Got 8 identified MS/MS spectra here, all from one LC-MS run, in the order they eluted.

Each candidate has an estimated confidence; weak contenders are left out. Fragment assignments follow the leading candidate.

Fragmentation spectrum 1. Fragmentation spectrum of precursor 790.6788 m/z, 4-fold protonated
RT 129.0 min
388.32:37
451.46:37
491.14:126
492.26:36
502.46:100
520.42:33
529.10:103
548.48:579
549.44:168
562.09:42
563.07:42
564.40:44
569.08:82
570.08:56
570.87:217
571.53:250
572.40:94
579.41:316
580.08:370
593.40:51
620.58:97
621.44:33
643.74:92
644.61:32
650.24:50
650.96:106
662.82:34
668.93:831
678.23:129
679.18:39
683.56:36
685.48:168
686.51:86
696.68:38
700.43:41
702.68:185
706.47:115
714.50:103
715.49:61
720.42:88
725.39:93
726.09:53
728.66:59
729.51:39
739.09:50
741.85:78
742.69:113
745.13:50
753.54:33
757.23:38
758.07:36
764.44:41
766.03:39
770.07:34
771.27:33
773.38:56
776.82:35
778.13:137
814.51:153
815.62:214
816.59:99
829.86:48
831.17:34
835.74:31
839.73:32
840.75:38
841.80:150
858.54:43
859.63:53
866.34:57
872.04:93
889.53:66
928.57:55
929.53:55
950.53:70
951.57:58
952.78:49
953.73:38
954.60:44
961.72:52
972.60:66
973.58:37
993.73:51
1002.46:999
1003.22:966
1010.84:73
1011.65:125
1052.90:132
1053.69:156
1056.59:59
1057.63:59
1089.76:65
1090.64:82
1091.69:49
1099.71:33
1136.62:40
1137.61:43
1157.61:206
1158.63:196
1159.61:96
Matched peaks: y1 451.46, y2 548.48, y3^2+ 491.14, y4^2+ 570.87, y5^2+ 620.58, y6^2+ 678.23, y8^2+ 815.62, y11^2+ 1002.46, y12^2+ 1052.90, b4 685.48, b5 814.51, b6 928.57, b7 1056.59, b8 1157.61, b8^2+ 579.41, b16^2+ 1090.64, y2 13C 549.44, b4 13C 686.51
Rank 1: [TMTpro]-D[Dehydrated]GLLENQTPEFFQDVC[Carbamidomethyl]K[TMTpro]PK[TMTpro] (confidence 0.85)
Theoretical neutral mass: 3158.6892 Da; Error: -1.0 ppm; Intensity explained: 34%

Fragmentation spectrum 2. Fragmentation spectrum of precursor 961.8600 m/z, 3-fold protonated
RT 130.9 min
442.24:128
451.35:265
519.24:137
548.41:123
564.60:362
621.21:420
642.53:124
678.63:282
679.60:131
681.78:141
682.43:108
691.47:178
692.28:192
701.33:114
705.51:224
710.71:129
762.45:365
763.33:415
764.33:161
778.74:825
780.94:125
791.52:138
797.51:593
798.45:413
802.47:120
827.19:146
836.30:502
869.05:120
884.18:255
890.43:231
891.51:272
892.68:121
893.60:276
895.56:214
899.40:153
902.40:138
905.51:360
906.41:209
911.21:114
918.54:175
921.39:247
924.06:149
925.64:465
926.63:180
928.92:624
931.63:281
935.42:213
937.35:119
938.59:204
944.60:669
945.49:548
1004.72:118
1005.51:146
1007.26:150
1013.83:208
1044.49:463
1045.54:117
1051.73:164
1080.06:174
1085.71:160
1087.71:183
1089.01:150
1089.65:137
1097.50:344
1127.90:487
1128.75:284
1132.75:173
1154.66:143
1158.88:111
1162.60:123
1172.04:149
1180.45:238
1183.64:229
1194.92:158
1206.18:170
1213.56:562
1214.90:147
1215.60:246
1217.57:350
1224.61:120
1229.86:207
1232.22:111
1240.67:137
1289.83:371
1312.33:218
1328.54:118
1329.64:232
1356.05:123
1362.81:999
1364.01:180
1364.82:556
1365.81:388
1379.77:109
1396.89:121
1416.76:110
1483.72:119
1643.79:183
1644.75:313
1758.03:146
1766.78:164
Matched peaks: y1 451.35, y4 1127.90, y4^2+ 564.60, y5^2+ 621.21, y6 1356.05, y6^2+ 678.63, y8^2+ 778.74, y9^2+ 836.30, y10^2+ 893.60, y13^2+ 1044.49, b3 682.43, b4 797.51, b5 944.60, b8 1213.56, b9 1328.54, b12 1643.79, b16^2+ 1217.57, y9-H2O^2+ or y16^3+ 827.19, y4 13C 1128.75
Rank 1: [TMTpro]-TLYDFPGN[Deamidated]DAEDLPFK[TMTpro]K[TMTpro] (confidence 0.95)
Theoretical neutral mass: 2882.5524 Da; Error: +2.0 ppm; Intensity explained: 29%

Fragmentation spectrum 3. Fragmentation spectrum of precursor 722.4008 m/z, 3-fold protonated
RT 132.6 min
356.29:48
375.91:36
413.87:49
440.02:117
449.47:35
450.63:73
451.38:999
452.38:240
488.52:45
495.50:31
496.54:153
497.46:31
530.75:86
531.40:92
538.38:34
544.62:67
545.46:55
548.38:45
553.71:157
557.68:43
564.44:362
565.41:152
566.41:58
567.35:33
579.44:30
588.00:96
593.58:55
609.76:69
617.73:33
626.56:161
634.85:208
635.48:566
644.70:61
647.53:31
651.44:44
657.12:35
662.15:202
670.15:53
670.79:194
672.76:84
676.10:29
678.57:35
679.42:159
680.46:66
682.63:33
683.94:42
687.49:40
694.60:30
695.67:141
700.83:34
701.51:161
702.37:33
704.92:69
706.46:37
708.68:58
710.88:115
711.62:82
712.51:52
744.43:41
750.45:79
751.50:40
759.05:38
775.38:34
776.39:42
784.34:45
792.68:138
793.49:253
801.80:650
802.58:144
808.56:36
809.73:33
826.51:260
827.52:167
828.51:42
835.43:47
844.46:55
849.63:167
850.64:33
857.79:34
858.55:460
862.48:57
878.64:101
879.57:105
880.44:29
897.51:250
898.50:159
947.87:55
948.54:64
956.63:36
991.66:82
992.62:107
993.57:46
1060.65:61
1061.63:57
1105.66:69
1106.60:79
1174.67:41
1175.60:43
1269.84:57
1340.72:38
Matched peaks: y1 451.38, y2 564.44, y4 826.51, y5 897.51, y6 1060.65, y6^2+ 530.75, y7 1174.67, y7^2+ 588.00, b3 679.42, b4 750.45, b5 878.64, b5^2+ 440.02, b6 991.66, b6^2+ 496.54, b7 1105.66, b7^2+ 553.71, b8^2+ 634.85, b9^2+ 670.79, b11^2+ 801.80, y5-H2O 879.57, b2-H2O 548.38, a2 538.38, a3 651.44, y1 13C 452.38, y2 13C 565.41, b3 13C 680.46, b4 13C 751.50, y4 13C 827.52, y5-H2O 13C 880.44, y5 13C 898.50
Rank 1: [TMTpro]-W[Trp->Kynurenin]AIAQLNYADM[Oxidation]LK[TMTpro] (confidence 0.90)
Theoretical neutral mass: 2164.1848 Da; Error: -1.9 ppm; Intensity explained: 49%

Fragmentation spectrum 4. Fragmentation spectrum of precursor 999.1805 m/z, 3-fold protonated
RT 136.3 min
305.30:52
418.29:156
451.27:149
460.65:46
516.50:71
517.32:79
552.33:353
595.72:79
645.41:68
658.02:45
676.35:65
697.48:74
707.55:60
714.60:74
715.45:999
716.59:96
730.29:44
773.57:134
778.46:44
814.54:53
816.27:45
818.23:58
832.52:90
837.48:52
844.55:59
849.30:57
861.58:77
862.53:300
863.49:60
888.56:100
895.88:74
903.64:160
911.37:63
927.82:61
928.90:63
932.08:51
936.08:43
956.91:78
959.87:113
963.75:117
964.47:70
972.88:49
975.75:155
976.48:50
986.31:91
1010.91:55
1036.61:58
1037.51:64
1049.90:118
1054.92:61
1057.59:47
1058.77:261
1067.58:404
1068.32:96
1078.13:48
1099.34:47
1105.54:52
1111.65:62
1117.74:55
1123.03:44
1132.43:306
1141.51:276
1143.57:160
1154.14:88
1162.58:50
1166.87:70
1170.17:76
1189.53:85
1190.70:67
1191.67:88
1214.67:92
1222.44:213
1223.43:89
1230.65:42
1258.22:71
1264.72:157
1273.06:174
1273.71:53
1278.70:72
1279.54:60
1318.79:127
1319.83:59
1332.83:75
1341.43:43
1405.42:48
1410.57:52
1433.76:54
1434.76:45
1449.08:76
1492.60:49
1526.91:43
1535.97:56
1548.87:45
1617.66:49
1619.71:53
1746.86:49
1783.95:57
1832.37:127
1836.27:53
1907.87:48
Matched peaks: y1 451.27, y2 552.33, y3 715.45, y4 862.53, y5 975.75, y12^2+ 903.64, y13^2+ 959.87, b1 418.29, b2 517.32, b3 645.41, b4 773.57, b5 963.75, b8 1318.79, b9 1433.76, b15^2+ 1067.58, b16^2+ 1141.51, b17^2+ 1222.44, b18^2+ 1273.06, y3-H2O 697.48, y4-H2O 844.55, b15-H2O^2+ 1058.77, b16-H2O^2+ 1132.43, y3 13C 716.59, y4 13C 863.49, b8 13C 1319.83, b9 13C 1434.76
Rank 1: [TMTpro]-IVQQW[Trp->Kynurenin]NLQDNDDDQLFYTK[TMTpro] (confidence 0.90)
Theoretical neutral mass: 2994.5220 Da; Error: -0.8 ppm; Intensity explained: 51%

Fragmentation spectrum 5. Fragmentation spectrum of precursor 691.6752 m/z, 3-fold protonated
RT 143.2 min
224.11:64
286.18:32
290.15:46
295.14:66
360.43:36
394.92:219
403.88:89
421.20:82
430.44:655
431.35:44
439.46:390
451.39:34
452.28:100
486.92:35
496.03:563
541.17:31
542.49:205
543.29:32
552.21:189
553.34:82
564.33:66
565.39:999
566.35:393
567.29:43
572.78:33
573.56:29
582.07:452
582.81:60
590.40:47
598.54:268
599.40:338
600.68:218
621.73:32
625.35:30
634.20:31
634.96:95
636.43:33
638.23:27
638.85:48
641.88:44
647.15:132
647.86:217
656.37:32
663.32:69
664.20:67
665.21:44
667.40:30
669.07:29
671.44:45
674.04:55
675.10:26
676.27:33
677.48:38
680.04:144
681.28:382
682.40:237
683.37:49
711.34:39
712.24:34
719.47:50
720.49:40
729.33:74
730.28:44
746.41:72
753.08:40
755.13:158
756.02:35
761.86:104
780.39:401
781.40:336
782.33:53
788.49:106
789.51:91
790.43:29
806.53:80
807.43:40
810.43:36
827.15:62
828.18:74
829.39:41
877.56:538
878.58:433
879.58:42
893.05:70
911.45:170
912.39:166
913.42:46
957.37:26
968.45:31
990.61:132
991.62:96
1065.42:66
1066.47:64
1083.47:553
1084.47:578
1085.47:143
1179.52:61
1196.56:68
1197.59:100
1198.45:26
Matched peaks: y2 290.15, y3 421.20, y4 552.21, y5 681.28, y6 780.39, y7 911.45, y8 968.45, y9 1083.47, y9^2+ 542.49, y10 1196.56, y14^2+ 755.13, b1 452.28, b2 565.39, b4 719.47, b5 806.53, b5^2+ 403.88, b6 877.56, b6^2+ 439.46, b7 990.61, b7^2+ 496.03, b9^2+ 582.07, b12^2+ 761.86, y5-H2O 663.32, b5-H2O 788.49, b2 13C 566.35, b5 13C 807.43, b7 13C 991.62
Rank 1: [TMTpro]-FIPGSALN[Deamidated]GMVEMMDR (confidence 0.99)
Theoretical neutral mass: 2072.0065 Da; Error: -1.3 ppm; Intensity explained: 49%

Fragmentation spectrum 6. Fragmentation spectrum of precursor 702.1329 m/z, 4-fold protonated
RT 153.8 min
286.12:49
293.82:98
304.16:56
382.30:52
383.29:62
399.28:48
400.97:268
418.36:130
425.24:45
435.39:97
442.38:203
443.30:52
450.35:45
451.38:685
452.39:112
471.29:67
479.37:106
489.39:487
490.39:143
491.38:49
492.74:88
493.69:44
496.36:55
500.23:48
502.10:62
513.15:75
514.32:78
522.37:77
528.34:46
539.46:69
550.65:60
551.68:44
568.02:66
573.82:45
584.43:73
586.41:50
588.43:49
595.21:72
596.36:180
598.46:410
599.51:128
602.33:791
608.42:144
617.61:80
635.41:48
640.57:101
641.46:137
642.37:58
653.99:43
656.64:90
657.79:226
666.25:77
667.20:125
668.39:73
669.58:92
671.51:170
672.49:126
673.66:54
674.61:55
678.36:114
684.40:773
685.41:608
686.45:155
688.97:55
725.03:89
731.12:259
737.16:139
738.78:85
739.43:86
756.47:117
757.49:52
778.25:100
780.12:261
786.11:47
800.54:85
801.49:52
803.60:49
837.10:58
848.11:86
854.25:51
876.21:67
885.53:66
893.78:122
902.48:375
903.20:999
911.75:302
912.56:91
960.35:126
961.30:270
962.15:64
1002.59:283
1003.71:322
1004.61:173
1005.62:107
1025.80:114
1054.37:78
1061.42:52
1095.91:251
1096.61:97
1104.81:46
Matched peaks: y1 451.38, y2 598.46, y4 756.47, y5 885.53, y13^2+ 803.60, y15^2+ 902.48, y17^2+ 1003.71, b1 418.36, b2 489.39, b3 586.41, b5 800.54, b7 1002.59, b16^2+ 911.75, b17^2+ 961.30, b18^2+ 1025.80, y4-NH3 739.43, a4 671.51, y1 13C 452.39, b2 13C 490.39, y2 13C 599.51, y4 13C 757.49, b5 13C 801.49
Rank 1: [TMTpro]-LAPITSDPTEATAVGAVEASFK[TMTpro], carrying a sodium ion in place of a proton (+21.982 Da) at an undetermined site (confidence 0.90)

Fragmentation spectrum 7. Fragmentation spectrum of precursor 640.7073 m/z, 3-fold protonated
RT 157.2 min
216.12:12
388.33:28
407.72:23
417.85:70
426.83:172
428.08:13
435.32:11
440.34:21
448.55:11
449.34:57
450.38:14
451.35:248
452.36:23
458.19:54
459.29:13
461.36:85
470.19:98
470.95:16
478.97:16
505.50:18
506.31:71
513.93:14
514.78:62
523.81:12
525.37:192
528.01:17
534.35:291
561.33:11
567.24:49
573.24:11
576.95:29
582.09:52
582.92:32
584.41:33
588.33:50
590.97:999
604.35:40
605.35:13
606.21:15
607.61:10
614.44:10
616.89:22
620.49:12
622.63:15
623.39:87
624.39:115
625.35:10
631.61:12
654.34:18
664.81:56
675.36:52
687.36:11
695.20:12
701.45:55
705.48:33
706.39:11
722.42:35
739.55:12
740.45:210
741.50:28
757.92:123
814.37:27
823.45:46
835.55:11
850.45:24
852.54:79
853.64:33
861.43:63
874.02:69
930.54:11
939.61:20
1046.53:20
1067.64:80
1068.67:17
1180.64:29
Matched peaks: y1 451.35, y3 740.45, b3 604.35, b4 705.48, b5 852.54, b5^2+ 426.83, b6^2+ 470.19, b7 1067.64, b7^2+ 534.35, b8 1180.64, b8^2+ 590.97, y2-H2O 623.39, y2-NH3 624.39, y3-H2O 722.42, b5-H2O^2+ 417.85, b6-H2O^2+ 461.36, b7-H2O^2+ 525.37, y1 13C 452.36, b3 13C 605.35, y2-NH3 13C 625.35, b4 13C 706.39, y3 13C 741.50
Rank 1: [TMTpro]-GLETFSQLVW[Trp->Kynurenin]K[TMTpro] (confidence 0.90)
Theoretical neutral mass: 1919.1013 Da; Error: -0.7 ppm; Intensity explained: 66%

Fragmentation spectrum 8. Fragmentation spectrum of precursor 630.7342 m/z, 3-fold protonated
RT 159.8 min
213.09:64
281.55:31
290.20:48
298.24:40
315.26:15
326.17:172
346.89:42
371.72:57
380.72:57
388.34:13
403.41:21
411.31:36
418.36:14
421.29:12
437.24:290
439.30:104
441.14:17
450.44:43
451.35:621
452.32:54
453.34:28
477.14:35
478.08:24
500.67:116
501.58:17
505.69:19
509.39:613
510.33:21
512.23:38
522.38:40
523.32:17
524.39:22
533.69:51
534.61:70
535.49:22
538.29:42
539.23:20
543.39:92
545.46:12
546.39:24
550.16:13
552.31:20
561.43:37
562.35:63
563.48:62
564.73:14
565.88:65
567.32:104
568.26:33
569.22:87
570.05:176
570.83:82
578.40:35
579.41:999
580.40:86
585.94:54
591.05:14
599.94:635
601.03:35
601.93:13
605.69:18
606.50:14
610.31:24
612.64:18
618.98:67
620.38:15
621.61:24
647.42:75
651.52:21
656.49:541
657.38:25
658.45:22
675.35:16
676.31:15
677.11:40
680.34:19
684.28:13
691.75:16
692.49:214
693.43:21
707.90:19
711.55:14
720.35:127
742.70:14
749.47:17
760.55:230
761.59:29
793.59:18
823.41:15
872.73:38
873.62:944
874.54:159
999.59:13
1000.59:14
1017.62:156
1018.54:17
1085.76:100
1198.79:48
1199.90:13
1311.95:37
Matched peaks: y1 451.35, y2 579.41, y2^2+ 290.20, y3 692.49, y3^2+ 346.89, y4^2+ 403.41, y6 1017.62, y6^2+ 509.39, y7^2+ 565.88, b3 546.39, b4 647.42, b5 760.55, b6 873.62, b6^2+ 437.24, b8 1085.76, b8^2+ 543.39, b9 1198.79, b9^2+ 599.94, b10 1311.95, b10^2+ 656.49, b11^2+ 720.35, y2-H2O 561.43, y2-NH3 562.35, y6-H2O^2+ or y6-NH3^2+ 500.67, y1 13C 452.32, y2 13C 580.40, y3 13C 693.43, b5 13C 761.59, b6 13C 874.54, y6 13C 1018.54, b9 13C 1199.90
Rank 1: [TMTpro]-LGATLLPDLIQK[TMTpro] (confidence 0.99)
Theoretical neutral mass: 1889.1847 Da; Error: -2.1 ppm; Intensity explained: 73%

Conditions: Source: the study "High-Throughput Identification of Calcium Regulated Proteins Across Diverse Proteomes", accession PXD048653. The sample was sourced from Homo sapiens. Experimental condition: strain: HEK293T; material: cell lysate, soluble fraction after heating; treatment: thermal gradient 42-62 °C (PISA); fraction: 3. Protein cleavage by trypsin. Recorded with CID fragmentation (instrument: Orbitrap Eclipse). MS2 resolution: low (0.5 m/z tolerance).